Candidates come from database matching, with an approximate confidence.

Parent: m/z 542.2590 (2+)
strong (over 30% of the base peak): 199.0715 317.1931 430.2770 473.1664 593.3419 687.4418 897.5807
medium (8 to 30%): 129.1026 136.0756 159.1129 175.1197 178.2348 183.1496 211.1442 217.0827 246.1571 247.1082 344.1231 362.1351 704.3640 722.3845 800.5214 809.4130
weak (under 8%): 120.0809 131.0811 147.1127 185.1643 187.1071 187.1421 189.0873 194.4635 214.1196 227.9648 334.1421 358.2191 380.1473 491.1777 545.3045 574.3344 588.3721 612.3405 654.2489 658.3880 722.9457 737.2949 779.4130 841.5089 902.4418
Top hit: (-17.03)-QYSEYLAAR (prob. 0.99)
Formula: C49H70N12O16
Monoisotopic mass: 1082.5033 Da
Intensity explained: 64%
Bond coverage: 7 of 8
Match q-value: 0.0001
Source protein: Nucleolar protein 16 (LOC113498348, A0A7E5W0M4)
Protein positions: 171-179
Order not shown by the fragments: Q1-Y2
Annotated peaks: {"175.1197": "y_1", "246.1571": "y_2", "317.1931": "y_3", "430.2770": "y_4", "593.3419": "y_5", "722.3845": "y_6", "809.4130": "y_7", "362.1351": "b_3", "491.1777": "b_4", "654.2489": "b_5", "344.1231": "b_3-H2O", "473.1664": "b_4-H2O", "247.1082": "a_2", "334.1421": "a_3", "189.0873": "int. SE-CO", "199.0715": "int. SE-H2O", "217.0827": "int. SE", "380.1473": "int. YSE", "136.0756": "imm Y"}

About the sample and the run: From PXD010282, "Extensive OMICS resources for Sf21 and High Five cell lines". Species in the dataset: Spodoptera frugiperda and Trichoplusia ni. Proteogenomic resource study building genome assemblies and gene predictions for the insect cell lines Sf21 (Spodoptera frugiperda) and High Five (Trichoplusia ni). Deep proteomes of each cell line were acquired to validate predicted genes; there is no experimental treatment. Conditions of this sample: strain: High Five; material: cells; extract: tryptic peptides, high pH reversed-phase prefractionated; method: MaxQuant Andromeda peak list, HCD FTMS. Digestion: trypsin. Multiply charged fragments may be listed at their singly charged m/z, since the data were charge-deconvoluted.